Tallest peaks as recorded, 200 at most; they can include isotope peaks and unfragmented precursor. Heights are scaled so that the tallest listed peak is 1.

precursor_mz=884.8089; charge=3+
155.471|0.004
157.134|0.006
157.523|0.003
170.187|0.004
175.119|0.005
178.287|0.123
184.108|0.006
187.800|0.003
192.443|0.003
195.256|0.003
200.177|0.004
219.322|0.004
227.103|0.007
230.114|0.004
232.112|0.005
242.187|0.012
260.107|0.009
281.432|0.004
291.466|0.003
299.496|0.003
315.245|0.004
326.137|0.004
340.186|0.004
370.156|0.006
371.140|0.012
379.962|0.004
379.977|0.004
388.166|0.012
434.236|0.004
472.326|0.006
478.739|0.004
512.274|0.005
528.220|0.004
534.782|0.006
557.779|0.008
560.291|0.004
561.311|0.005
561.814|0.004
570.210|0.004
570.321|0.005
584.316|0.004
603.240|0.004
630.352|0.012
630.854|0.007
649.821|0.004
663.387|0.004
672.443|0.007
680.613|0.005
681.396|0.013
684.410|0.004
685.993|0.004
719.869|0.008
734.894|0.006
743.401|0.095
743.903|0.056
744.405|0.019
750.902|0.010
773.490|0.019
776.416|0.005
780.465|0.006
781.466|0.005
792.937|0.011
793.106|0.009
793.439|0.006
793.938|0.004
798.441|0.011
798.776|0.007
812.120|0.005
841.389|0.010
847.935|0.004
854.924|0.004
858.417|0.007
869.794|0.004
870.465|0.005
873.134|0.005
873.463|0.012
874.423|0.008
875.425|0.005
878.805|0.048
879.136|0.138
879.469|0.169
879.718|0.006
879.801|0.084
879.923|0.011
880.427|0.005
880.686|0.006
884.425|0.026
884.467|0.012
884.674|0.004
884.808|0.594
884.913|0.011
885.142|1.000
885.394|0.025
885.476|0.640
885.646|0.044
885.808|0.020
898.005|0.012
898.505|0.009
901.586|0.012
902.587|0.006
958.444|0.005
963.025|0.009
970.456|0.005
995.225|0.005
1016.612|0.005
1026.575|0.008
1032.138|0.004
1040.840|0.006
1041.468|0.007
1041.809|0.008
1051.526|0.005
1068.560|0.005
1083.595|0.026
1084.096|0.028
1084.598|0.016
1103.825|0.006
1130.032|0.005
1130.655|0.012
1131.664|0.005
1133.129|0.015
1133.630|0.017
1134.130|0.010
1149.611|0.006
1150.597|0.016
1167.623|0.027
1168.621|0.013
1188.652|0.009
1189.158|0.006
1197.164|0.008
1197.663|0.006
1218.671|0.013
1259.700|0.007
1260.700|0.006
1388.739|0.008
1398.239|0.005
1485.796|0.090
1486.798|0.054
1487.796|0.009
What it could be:
  QMQVGGKD(+14.02)PLVPEENDKTTVIALR, very likely, 90%
Modified residues: methylation on D8
Molecular formula: C114H194N32O38S
Mass error: +3.6 ppm
Matched intensity: 85%
Cleavages seen: 16 of 23
Source protein: DNA-directed RNA polymerase subunit omega (rpoZ, P0A802)
Location: 29-52
Observed mass: 2651.405 Da
Annotation:
  175.119 y1
  227.103 int D(+14.02)P
  232.112 a2
  260.107 b2
  340.186 int D(+14.02)PL
  370.156 b3-H2O
  371.140 b3-NH3
  388.166 b3
  472.326 y4
  534.782 b10++
  584.316 b11++
  630.352 y11++
  630.854 y11++ 13C
  672.443 y6
  734.894 y13-NH3++
  743.401 y13++
  743.903 y13++ 13C
  744.405 y13++ 13C2
  773.490 y7
  792.937 y14++
  793.439 y14++ 13C
  793.938 y14++ 13C2
  798.441 y22+++
  798.776 y22+++ 13C
  841.389 b8-NH3
  858.417 b8
  878.805 p-H2O+++
  879.136 p-NH3+++
  879.469 p-NH3+++ 13C
  879.801 p-NH3+++ 13C2
  884.808 p+++
  885.142 p+++ 13C
  885.476 p+++ 13C2
  885.808 p+++ 13C3
  898.005 y16++
  898.505 y16++ 13C
  901.586 y8
  902.587 y8 13C
  1016.612 y9
  1026.575 y18++
  1051.526 b10-NH3
  1068.560 b10
  1083.595 y20++
  1084.096 y20++ 13C
  1084.598 y20++ 13C2
  1130.655 y10
  1131.664 y10 13C
  1133.129 y21++
  1133.630 y21++ 13C
  1134.130 y21++ 13C2
  1149.611 b11-H2O
  1150.597 b11-NH3
  1167.623 b11
  1168.621 b11 13C
  1188.652 y22-NH3++
  1189.158 y22-NH3++ 13C
  1197.164 y22++
  1197.663 y22++ 13C
  1259.700 y11
  1260.700 y11 13C
  1388.739 y12
  1485.796 y13
  1486.798 y13 13C
  1487.796 y13 13C2

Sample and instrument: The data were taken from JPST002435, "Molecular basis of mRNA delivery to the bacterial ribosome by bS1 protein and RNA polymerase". Source organism: Escherichia coli. Experimental condition: fraction: peptide SEC fraction 7. The protease used was trypsin. Fragment spectra were generated by HCD and measured on Orbitrap Fusion Lumos.